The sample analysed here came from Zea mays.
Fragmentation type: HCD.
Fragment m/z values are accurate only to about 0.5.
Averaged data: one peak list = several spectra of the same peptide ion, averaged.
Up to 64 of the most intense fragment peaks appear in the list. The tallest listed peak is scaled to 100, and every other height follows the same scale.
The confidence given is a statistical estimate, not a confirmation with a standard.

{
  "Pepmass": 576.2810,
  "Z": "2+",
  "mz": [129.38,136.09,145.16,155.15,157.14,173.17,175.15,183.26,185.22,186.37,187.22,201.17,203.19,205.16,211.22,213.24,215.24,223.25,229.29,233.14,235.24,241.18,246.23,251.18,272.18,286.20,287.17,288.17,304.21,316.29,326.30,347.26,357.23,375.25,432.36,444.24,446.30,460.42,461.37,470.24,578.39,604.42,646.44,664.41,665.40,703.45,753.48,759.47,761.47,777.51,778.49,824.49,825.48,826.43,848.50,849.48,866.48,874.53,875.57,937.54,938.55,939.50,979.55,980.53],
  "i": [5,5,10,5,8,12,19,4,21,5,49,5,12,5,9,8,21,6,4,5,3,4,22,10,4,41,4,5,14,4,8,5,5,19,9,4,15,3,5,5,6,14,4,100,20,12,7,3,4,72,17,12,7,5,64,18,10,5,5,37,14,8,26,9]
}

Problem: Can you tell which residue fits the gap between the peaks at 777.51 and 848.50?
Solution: The gap comes to 70.99. The residue that fits is alanine (A), residue mass 71.04.

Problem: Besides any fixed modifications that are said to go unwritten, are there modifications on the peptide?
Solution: The answer is no.

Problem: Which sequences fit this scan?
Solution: ATMALSMAEAR
Confidence: 0.99
Other possibilities: -

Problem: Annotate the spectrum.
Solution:
175.15  y1
246.23  y2
446.30  y4
664.41  y6
777.51  y7
848.50  y8
979.55  y9
173.17  b2
304.21  b3
157.14  y1-H2O
229.29  y2-NH3
646.44  y6-H2O
155.15  b2-H2O
286.20  b3-H2O
470.24  b5-H2O
145.16  a2
347.26  a4
460.42  a5
375.25  b4 or y3
665.40  y6 isotope
778.49  y7 isotope
849.48  y8 isotope
980.53  y9 isotope